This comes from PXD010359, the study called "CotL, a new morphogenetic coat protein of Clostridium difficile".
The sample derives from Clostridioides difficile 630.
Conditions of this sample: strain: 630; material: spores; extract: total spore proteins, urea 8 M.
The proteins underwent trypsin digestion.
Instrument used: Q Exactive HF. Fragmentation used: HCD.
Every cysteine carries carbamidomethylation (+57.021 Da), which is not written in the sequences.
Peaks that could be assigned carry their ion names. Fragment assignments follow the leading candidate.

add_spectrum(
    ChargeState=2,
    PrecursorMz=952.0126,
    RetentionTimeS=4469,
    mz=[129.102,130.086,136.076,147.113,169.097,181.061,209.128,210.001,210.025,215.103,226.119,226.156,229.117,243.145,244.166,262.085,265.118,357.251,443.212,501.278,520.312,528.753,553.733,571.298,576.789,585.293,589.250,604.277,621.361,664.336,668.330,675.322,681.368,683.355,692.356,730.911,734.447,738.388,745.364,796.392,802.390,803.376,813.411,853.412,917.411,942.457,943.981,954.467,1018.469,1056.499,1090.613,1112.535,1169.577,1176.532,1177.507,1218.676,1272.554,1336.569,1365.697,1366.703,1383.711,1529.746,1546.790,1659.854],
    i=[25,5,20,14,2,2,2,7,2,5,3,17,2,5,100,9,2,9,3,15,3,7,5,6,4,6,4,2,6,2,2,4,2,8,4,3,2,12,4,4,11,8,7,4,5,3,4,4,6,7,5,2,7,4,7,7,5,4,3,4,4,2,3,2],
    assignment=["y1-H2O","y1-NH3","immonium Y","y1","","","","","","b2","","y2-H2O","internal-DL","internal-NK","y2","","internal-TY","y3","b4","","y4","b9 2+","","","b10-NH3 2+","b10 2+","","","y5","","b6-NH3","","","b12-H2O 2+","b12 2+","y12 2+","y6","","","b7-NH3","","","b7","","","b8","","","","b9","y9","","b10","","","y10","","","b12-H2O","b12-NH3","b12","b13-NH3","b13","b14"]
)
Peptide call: VDLDNKQENILTYIPK
Conf.: very high
Alternatives: none in contention
PTMs: none
Molecular formula: C85H139N21O28
Calculated mass: 1902.0098 Da
Error: +0.4 ppm
Share of listed intensity explained: 68%
Neutral mass: 1902.011 Da
Order not shown by the fragments: V1-D2, L3-D4, N5-K6